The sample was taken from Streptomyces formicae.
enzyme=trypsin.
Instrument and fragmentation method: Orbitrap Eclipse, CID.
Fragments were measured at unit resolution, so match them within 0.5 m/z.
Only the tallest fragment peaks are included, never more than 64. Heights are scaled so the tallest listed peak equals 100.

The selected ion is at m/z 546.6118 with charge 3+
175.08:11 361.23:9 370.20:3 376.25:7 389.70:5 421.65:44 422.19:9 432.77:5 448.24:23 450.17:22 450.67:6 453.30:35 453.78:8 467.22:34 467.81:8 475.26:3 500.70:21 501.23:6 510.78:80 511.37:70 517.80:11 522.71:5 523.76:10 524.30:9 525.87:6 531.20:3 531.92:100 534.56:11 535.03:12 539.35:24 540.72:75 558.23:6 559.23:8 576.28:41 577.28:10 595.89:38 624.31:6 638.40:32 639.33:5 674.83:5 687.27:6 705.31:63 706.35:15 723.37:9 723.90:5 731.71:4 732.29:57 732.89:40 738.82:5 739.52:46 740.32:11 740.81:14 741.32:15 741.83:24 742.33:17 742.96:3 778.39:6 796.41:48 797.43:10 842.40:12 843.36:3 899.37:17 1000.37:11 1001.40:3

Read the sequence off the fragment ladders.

For the precursor at m/z 546.6118 in charge state 3+, the neutral mass is 1636.814 Da.

Starting from water plus a proton (19.018), the y series reads from the C-terminus:
y1 175.08: +156.06 = R
y ion 448.24: +273.16 = a gap consistent with C(+57.02) + L/I, or S + W
y ion 576.28: +128.04 = Q
y ion 705.31: +129.03 = E
y ion 842.40: +137.09 = H
y ion 899.37: +56.97 = G
y ion 1000.37: +101.00 = T
Final y -> MH+: 637.45 = a gap consistent with F + W, or M(+15.99) + W, after taking off the terminal +304.21

Start at 1.007 (a proton) and follow the b series from the N-terminus:
b1 376.25: +375.24 = A with the terminal +304.21
b2 539.35: +163.10 = Y
b3 638.40: +99.05 = V
b4 739.52: +101.12 = T
b5 796.41: +56.89 = G

Combined: [+304.2071]-AYVTGHEQ[273.16]R. These steps give only the mass of each gap.

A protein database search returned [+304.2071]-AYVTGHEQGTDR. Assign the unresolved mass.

273.16: GTD, 273.096 by calculation
The whole peptide comes to 1636.813 Da, against 1636.814 measured.

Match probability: 99%
Identified fragments: b7^2 = 531.92, p-18^3 = 540.72, a2 = 511.37, y6 = 705.31, b11^2 = 732.29, b5 = 796.41, b4 = 739.52, y5 = 576.28, b8^2 = 595.89, b6^2 = 467.22, b3 = 638.40, b2 = 539.35, y4 = 448.24, y8^2 = 450.17, y9^2 = 500.70, y8 = 899.37, y6 13C = 706.35, y7 = 842.40, y1 = 175.08, b4 13C = 740.32, y9 = 1000.37, y5 13C = 577.28, b5 13C = 797.43, b11-18^2 = 723.37, y7^2 = 422.19, y5-17 = 559.23, b1 = 376.25, b9^2 = 624.31, b5-18 = 778.39, y5-18 = 558.23, b10^2 = 674.83, b3 13C = 639.33, y7 13C = 843.36, y9 13C = 1001.40